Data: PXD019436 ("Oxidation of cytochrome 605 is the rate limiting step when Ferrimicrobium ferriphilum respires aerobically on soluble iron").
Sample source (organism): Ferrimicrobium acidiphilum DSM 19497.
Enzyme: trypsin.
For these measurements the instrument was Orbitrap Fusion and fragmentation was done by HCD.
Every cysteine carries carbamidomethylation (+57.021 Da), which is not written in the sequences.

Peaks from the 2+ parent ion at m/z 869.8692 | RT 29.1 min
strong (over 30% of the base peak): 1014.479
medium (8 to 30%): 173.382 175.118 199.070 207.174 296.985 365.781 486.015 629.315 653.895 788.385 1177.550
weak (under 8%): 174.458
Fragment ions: 175.118 = y1+ +R | 788.385 = y7+ | 1014.479 = y9+ +PE | 1177.550 = y10+ +Y | 199.070 = b2-H2O+
Best candidate: ESETDYPEWANNGAR - 90%
PTMs: none
Molecular formula: C73H103N21O29
Precursor mass error: +0.5 ppm
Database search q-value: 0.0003
Neutral mass: 1737.724 Da
Order not shown by the fragments: E1-D5, P7-E8, W9-A14